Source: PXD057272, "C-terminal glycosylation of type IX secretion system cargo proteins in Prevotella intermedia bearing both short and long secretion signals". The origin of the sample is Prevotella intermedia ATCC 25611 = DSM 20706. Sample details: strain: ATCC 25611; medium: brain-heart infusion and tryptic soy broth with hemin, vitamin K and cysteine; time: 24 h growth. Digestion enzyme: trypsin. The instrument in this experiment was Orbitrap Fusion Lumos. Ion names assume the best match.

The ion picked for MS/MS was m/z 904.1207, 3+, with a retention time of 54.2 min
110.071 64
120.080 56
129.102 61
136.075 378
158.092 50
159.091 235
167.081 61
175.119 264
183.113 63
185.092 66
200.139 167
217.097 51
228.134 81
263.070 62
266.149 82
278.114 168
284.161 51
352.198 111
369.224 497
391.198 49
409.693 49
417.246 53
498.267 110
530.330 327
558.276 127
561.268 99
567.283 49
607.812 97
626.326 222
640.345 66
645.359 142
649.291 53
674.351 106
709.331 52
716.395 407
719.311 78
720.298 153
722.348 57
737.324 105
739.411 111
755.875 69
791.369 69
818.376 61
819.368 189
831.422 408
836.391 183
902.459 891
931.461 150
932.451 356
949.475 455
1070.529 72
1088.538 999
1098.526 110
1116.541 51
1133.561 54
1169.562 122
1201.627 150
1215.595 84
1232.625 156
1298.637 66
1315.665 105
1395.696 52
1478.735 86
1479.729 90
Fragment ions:
175.119: y1
417.246: y3
530.330: y4
645.359: y5
716.395: y6
831.422: y7
902.459: y8
1088.538: y9
1201.627: y10
1315.665: y11
1478.735: y12
228.134: b2
737.324: b6
836.391: b7
949.475: b8
1133.561: b10
567.283: b10++
1232.625: b11
1395.696: b12
158.092: y1-NH3
1070.529: y9-H2O
1298.637: y11-NH3
719.311: b6-H2O
720.298: b6-NH3
818.376: b7-H2O
819.368: b7-NH3
409.693: b7-H2O++
931.461: b8-H2O
932.451: b8-NH3
1116.541: b10-NH3
558.276: b10-H2O++
1215.595: b11-NH3
607.812: b11-H2O++
200.139: a2
709.331: a6
167.081: internal PS-H2O
185.092: internal PS
266.149: internal PSV-H2O
278.114: internal YN
284.161: internal PSV
391.198: internal YNL
561.268: internal PSVYN
674.351: internal PSVYNL
110.071: H immonium
136.075: Y immonium
159.091: W immonium
1479.729: y12 iso1
Peptide: QVEQDHVIPSVYNLWADADLLER
Assignment confidence: 0.99
Mods: none
Mass error: +0.2 ppm
Explained intensity: 81%
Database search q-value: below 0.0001
Order not shown by the fragments: Q1-V2, E3-H6, P9-S10, L21-E22